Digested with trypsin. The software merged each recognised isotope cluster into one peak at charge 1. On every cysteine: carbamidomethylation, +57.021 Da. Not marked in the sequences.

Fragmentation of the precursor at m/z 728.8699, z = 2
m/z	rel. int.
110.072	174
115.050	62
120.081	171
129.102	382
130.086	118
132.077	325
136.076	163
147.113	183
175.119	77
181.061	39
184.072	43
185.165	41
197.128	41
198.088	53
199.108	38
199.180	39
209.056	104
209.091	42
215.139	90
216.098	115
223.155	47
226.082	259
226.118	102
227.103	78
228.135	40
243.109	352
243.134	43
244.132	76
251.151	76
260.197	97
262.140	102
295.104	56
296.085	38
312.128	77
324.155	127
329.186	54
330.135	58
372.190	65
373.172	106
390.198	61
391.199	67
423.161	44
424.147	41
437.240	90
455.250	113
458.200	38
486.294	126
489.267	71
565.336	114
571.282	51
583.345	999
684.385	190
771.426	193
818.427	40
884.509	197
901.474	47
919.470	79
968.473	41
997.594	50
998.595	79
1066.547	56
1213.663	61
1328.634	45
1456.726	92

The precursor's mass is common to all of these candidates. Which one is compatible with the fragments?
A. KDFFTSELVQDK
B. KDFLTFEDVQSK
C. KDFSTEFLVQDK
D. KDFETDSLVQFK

Candidate A, KDFFTSELVQDK. Matched b and y ions stand at 11 for A, 5 for B, 9 for C and 5 for D.

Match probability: 99%
Peak assignments: 147.113 (y1); 262.140 (y2); 390.198 (y3); 489.267 (y4); 818.427 (y7); 919.470 (y8); 1066.547 (y9); 1328.634 (y11); 244.132 (b2); 391.199 (b3); 968.473 (b8); 129.102 (y1-H2O); 130.086 (y1-NH3); 372.190 (y3-H2O); 373.172 (y3-NH3); 901.474 (y8-H2O); 226.118 (b2-H2O); 227.103 (b2-NH3); 1456.726 (precursor); 120.081 (Imm-F)